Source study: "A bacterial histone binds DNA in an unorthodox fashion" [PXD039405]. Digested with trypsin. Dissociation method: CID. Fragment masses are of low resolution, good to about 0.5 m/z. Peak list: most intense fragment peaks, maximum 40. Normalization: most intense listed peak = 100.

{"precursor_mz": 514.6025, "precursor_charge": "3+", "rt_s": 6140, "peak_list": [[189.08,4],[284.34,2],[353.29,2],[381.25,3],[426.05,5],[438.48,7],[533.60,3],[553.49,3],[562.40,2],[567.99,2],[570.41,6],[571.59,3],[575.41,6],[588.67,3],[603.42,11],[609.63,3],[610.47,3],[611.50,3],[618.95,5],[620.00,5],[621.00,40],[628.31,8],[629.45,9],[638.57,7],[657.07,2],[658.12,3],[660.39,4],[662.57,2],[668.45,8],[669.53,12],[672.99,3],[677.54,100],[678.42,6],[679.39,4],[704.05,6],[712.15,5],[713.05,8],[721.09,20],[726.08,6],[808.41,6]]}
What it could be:
1. TSLTDALRDHQVSV [high, 99%]
Theoretical neutral mass: 1540.7845 Da
Mass error: +0.7 ppm
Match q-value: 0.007
Protein: 2,3,4,5-tetrahydropyridine-2,6-dicarboxylate N-succinyltransferase (B9G79_10160, A0A1Z3N8W0)
Taxon: Bdellovibrio bacteriovorus
Measured neutral mass: 1540.786 Da
Order not shown by the fragments: D5-V12
Fragment matches: 677.54 [y12++]; 621.00 [y11++]; 721.09 [y13++]; 669.53 [b12++]; 713.05 [b13++]; 570.41 [y10++]; 189.08 [b2]